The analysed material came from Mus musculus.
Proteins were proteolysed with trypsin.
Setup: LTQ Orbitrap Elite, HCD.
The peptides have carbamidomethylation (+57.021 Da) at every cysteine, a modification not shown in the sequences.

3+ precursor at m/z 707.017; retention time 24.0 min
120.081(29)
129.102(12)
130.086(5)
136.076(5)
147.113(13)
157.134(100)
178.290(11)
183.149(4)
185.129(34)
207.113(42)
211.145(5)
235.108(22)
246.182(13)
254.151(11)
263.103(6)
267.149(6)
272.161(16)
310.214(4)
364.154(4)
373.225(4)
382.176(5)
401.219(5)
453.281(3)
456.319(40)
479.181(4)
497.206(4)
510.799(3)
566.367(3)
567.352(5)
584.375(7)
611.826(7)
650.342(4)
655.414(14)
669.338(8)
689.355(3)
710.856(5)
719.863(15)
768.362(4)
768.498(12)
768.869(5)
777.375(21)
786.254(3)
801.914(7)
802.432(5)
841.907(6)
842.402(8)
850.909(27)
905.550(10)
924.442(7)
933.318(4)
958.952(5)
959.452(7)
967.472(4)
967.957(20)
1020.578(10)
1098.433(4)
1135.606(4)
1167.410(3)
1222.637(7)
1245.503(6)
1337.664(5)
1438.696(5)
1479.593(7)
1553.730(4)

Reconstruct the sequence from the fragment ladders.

Precursor neutral mass is 2118.029 Da (m/z 707.017, charge state 3+).

y series from the C-terminal end, starting value H2O + H+ (19.018):
y1 147.113: +128.095 = K
y2 246.182: +99.069 = V
y4 456.319: +210.137 = a gap that could be L/I + P
y5 584.375: +128.056 = Q
y6 655.414: +71.039 = A
y7 768.498: +113.084 = L/I
y8 905.550: +137.052 = H
y9 1020.578: +115.028 = a mass that would fit D
y10 1135.606: +115.028 = D
y11 1222.637: +87.031 = S
y12 1337.664: +115.027 = D
y13 1438.696: +101.032 = T
y14 1553.730: +115.034 = D
The whole peptide (MH+) lies 565.31 above the last y ion, matching an unread stretch

Take a proton (1.007) as the start and read the b series from the N-terminus:
b2 185.129: +184.122 = a gap that could be A + L/I
b3 272.161: +87.032 = S

Given the precursor mass, the b ion at 272.161 and the y ion at 1553.730 break bonds that are 294.15 apart: a mass that would fit F + F

Reading, N- to C-terminus: {184.122}S{294.15}DTDSD{115.028}HLAQ{210.137}VK (unresolved stretches are given as masses). Leu and Ile weigh the same, so both are written L.

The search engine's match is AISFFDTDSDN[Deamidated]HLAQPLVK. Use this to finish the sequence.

AI weighs 184.121, for the gap of 184.122.
FF weighs 294.137, for the gap of 294.15.
N[Deamidated] weighs 115.027, for the gap of 115.028.
PL weighs 210.137, for the gap of 210.137.
Calculated mass 2118.027 Da; observed 2118.029 Da.

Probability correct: 0.99
Peaks accounted for:
m/z 147.113: y1
m/z 246.182: y2
m/z 456.319: y4
m/z 584.375: y5
m/z 655.414: y6
m/z 768.498: y7
m/z 905.550: y8
m/z 453.281: y8++
m/z 1020.578: y9
m/z 510.799: y9++
m/z 1135.606: y10
m/z 1222.637: y11
m/z 611.826: y11++
m/z 1337.664: y12
m/z 669.338: y12++
m/z 1438.696: y13
m/z 719.863: y13++
m/z 1553.730: y14
m/z 777.375: y14++
m/z 850.909: y15++
m/z 924.442: y16++
m/z 967.957: y17++
m/z 185.129: b2
m/z 272.161: b3
m/z 129.102: y1-H2O
m/z 130.086: y1-NH3
m/z 567.352: y5-NH3
m/z 710.856: y13-H2O++
m/z 768.362: y14-H2O++
m/z 768.869: y14-NH3++
m/z 841.907: y15-H2O++
m/z 842.402: y15-NH3++
m/z 958.952: y17-H2O++
m/z 959.452: y17-NH3++
m/z 254.151: b3-H2O
m/z 401.219: b4-H2O
m/z 157.134: a2
m/z 183.149: internal-PL-CO
m/z 207.113: internal-SF-CO
m/z 211.145: internal-PL
m/z 235.108: internal-SF
m/z 263.103: internal-FD
m/z 310.214: internal-PLV
m/z 382.176: internal-SFF
m/z 497.206: internal-SFFD
m/z 120.081: Imm-F